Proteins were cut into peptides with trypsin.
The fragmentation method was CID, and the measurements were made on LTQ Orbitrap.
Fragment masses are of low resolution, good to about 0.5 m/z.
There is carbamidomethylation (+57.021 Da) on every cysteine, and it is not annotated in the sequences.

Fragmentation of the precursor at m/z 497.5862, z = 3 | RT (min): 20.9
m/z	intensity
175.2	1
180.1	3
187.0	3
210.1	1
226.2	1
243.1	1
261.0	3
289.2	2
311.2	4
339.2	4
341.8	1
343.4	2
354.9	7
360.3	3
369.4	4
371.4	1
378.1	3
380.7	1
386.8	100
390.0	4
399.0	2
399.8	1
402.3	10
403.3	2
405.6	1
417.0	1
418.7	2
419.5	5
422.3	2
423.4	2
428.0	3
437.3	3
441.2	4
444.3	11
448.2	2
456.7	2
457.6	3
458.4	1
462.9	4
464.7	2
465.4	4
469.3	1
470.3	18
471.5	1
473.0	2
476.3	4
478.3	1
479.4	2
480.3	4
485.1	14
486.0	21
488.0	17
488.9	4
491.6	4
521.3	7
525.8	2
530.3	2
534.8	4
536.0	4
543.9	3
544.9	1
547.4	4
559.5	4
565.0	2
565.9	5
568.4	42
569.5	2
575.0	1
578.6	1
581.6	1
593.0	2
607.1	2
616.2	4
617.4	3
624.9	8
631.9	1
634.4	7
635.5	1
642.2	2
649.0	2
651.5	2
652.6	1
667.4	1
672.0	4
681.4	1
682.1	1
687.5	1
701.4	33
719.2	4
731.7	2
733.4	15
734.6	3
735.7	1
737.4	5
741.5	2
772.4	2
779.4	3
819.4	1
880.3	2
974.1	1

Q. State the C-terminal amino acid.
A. Arginine, symbol R.

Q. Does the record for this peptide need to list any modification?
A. Yes, list oxidation on M11.

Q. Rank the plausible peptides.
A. QNIFTDPQKPM[Oxidation]R
Confidence: 0.99

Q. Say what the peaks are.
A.
- 339.2: b_3-NH3
- 386.8: y_6^2+
- 402.3: y_3-NH3
- 403.3: y_3-NH3 13C
- 444.3: y_7^2+
- 485.1: b_4-H2O
- 547.4: y_4
- 568.4: y_9^2+
- 624.9: y_10^2+
- 701.4: b_6-H2O
- 719.2: b_6
- 772.4: y_6

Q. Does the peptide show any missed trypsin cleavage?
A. Zero missed sites.

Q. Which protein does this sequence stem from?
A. Acetyl-CoA decarbonylase/synthase complex subunit gamma (LNN31_14570, A0ABY6HCC1, Acetobacterium wieringae), residues 309 to 320; the same sequence is also encoded elsewhere (other genes: 2).

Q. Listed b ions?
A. b6.

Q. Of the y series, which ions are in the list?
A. y4, y6, y7, y9 and y10.